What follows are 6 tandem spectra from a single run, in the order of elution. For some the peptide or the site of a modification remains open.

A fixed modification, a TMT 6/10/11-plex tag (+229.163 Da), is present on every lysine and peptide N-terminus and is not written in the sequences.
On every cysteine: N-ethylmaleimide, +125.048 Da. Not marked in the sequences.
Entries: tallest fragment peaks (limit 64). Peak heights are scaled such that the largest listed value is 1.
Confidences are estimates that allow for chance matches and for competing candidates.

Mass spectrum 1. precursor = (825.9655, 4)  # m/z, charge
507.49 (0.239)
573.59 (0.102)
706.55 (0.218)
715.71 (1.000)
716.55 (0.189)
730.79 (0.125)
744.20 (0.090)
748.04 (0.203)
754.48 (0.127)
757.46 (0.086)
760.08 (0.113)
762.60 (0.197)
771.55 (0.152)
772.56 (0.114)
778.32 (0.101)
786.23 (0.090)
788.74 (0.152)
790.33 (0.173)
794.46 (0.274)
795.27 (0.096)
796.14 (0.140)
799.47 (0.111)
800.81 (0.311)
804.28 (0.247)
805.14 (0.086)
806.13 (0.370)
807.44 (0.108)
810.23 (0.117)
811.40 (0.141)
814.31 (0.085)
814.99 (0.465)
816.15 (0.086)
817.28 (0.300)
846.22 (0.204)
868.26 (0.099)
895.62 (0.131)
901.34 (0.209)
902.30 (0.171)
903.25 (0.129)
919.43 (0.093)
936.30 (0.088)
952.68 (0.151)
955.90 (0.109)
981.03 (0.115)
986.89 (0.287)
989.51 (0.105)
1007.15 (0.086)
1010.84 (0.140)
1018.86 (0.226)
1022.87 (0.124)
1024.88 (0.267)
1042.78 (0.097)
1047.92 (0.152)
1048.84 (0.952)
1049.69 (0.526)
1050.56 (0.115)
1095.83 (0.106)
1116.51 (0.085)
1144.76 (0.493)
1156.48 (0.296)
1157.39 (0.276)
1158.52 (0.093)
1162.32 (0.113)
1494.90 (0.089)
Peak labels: 507.49 (b7(2+)), 715.71 (b16(3+)), 757.46 (y12(2+) or y20-H2O(3+)), 786.23 (y7-H2O), 788.74 (b13(2+)), 800.81 (b19(3+)), 804.28 (y7), 805.14 (y7 M+1), 806.13 (y13(2+)), 846.22 (b14(2+)), 901.34 (y8), 919.43 (y24(3+)), 1047.92 (y18(2+)), 1144.76 (y20(2+)), 1156.48 (y11)
Putative peptide: NTTPLTRPPPGLTN[Deamidated]PKPASPWSSTAPR - 50% or NTTPLTRPPPGLTNPKPASPWSSTAPR at M+1 - 30% or N[Deamidated]TTPLTRPPPGLTNPKPASPWSSTAPR - 10%
Protein's organism: Mus musculus | Neutral mass: 3299.833 Da

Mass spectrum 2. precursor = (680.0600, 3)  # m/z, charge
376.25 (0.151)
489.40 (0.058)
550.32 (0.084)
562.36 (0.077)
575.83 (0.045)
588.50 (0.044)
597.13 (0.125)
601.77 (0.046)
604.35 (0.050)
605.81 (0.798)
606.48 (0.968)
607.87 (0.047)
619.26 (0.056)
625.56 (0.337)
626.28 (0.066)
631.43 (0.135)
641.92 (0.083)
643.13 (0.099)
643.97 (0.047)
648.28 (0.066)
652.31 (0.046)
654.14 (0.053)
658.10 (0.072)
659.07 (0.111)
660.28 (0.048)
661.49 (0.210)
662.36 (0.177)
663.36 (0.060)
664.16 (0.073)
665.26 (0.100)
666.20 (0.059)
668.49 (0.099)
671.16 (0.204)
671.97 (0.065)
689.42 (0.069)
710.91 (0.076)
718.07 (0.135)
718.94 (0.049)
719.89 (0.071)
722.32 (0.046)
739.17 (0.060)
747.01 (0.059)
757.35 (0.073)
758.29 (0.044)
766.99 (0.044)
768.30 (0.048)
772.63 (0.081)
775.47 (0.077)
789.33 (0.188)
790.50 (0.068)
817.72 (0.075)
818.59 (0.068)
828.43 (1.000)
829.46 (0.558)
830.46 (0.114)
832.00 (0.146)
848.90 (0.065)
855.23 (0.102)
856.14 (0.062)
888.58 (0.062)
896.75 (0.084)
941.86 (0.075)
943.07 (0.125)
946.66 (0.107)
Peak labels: none
Putative peptide: no confident match
Neutral mass: 2037.158 Da

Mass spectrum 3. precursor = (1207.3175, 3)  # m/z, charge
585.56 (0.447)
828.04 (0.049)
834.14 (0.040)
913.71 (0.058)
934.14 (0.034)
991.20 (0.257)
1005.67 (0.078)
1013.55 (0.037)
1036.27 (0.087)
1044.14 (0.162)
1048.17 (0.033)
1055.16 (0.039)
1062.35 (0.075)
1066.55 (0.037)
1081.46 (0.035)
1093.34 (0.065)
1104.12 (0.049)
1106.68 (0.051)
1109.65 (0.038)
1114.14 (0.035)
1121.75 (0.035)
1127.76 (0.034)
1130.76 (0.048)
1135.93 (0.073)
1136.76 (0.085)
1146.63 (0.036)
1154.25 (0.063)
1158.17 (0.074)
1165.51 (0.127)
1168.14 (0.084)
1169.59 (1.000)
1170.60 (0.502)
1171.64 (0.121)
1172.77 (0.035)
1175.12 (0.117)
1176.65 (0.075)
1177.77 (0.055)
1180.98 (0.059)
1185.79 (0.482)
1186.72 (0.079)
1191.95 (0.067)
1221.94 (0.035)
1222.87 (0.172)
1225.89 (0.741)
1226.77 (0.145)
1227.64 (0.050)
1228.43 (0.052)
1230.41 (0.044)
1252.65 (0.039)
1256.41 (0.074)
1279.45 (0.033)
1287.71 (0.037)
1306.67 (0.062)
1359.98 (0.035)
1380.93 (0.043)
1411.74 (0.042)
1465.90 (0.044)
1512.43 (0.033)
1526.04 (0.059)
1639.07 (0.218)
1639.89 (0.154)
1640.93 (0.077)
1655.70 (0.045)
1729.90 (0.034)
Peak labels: 585.56 (y13(3+)), 934.14 (b14(2+)), 991.20 (b15(2+)), 1109.65 (b8), 1168.14 (b19(2+)), 1222.87 (b9), 1225.89 (b20(2+)), 1256.41 (y19(2+)), 1359.98 (b10), 1465.90 (b24(2+)), 1639.07 (y26(2+)), 1729.90 (b13)
Putative peptide: IPEQSVLLLHACAHNPTGVDPR[Deamidated]PEQWK - 25% or IPEQSVLLLHACAHNPTGVDPRPEQWK at M+1 - 15% or IPEQSVLLLHACAHNPTGVDPRPEQ[Deamidated]WK - 15%
Neutral mass: 3618.931 Da

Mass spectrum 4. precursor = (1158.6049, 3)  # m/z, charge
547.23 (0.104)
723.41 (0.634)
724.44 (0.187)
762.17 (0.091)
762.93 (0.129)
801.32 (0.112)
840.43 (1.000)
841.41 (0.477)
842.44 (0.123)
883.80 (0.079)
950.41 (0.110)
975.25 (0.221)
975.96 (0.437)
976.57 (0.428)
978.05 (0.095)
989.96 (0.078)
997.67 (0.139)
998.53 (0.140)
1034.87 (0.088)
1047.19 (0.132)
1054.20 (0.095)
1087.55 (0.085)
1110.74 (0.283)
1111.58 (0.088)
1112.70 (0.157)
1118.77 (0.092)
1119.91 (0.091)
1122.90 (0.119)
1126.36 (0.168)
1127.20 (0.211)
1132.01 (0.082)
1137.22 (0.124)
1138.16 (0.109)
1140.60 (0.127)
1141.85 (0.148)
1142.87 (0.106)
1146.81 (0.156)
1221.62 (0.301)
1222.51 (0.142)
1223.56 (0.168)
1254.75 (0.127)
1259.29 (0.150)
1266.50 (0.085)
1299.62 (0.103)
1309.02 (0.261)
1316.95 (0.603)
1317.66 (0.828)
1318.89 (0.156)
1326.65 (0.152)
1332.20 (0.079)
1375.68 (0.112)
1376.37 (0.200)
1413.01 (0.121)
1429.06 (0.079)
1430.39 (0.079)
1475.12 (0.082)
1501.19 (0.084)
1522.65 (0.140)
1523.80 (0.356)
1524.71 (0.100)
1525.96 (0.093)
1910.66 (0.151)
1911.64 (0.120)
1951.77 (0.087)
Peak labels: 547.23 (b3), 723.41 (y7), 724.44 (y7 M+1), 762.17 (y15(2+)), 840.43 (b6), 841.41 (b6 M+1), 975.96 (b16(2+)), 1122.90 (y21(2+)), 1126.36 (b19(2+)), 1316.95 (y25(2+)), 1375.68 (b24(2+)), 1501.19 (b27(2+)), 1523.80 (y15), 1524.71 (y15 M+1)
Putative peptide: SETPPVPPPPPYLANYPGFPEN[Deamidated]GTPGPPISR at M+1 - 60% or SETPPVPPPPPYLANYPGFPENGTPGPPISR at M+2 - 20% or SETPPVPPPPPYLAN[Deamidated]YPGFPENGTPGPPISR at M+1 - 10%
The extra dalton could be deamidation or an isotope peak.
Protein's organism: Mus musculus | Neutral mass: 3472.793 Da (M+1 peak)

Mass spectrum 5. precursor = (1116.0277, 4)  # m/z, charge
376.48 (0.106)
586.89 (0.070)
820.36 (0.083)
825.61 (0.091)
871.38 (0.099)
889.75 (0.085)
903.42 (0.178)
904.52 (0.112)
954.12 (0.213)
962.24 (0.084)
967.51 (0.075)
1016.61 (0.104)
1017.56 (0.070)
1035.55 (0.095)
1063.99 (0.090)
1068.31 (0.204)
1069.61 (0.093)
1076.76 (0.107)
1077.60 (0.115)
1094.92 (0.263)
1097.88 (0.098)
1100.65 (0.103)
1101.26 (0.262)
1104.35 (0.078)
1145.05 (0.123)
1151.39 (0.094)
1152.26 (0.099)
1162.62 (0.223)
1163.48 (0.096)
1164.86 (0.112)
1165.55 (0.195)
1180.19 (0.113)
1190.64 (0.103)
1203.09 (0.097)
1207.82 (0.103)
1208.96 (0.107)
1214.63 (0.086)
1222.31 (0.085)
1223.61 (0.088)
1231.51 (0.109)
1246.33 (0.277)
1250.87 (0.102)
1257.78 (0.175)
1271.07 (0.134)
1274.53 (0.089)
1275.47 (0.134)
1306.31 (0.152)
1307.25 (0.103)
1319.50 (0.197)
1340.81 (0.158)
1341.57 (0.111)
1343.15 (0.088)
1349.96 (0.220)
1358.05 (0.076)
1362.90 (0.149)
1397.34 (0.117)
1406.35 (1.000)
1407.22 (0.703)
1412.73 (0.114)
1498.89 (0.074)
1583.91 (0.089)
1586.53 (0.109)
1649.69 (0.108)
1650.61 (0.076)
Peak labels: 376.48 (y1), 820.36 (y5), 825.61 (y14(2+)), 1016.61 (y18-H2O(2+)), 1035.55 (y8), 1077.60 (b16(2+)), 1162.62 (b18(2+)), 1306.31 (b21(2+)), 1340.81 (b22-H2O(2+)), 1349.96 (b22(2+)), 1397.34 (b23-H2O(2+)), 1406.35 (b23(2+)), 1649.69 (y14), 1650.61 (y14 M+1)
Putative peptide: LEDQMQEDREEGSFTEGLSEASLPSGLMEGSAEDAEK at M+1 - 85%
Protein's organism: Mus musculus | Neutral mass: 4460.082 Da (M+1 peak) | Stretches of unproven order: L1-E16, G17-L18, S19-A21, P24-E29, G30-A32, E33-E36

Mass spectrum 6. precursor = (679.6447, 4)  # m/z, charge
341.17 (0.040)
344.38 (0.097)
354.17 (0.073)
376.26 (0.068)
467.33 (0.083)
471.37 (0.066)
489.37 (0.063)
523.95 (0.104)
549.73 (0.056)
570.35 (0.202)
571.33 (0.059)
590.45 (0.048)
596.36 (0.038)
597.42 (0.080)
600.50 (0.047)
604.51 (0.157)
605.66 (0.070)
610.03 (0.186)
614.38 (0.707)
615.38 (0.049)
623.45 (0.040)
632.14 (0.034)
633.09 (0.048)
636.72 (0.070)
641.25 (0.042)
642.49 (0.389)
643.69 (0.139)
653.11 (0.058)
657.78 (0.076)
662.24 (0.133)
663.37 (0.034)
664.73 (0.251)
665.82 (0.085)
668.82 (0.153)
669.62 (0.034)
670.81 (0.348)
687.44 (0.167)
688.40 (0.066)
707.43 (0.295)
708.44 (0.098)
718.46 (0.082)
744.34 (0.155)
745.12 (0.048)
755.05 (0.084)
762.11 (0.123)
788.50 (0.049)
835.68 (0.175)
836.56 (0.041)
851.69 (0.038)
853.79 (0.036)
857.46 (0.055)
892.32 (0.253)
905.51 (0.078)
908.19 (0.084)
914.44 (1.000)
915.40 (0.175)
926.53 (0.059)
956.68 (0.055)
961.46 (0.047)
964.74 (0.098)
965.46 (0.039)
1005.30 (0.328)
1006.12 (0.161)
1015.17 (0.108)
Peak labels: none
Putative peptide: unidentified
Neutral mass: 2714.550 Da

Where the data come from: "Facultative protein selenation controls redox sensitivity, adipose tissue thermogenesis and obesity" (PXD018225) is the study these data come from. Derived from Mus musculus. The peptides result from digestion with trypsin. Spectra were acquired by CID fragmentation; the instrument was LTQ Orbitrap Velos. Expect fragment mass errors of up to 0.5 m/z.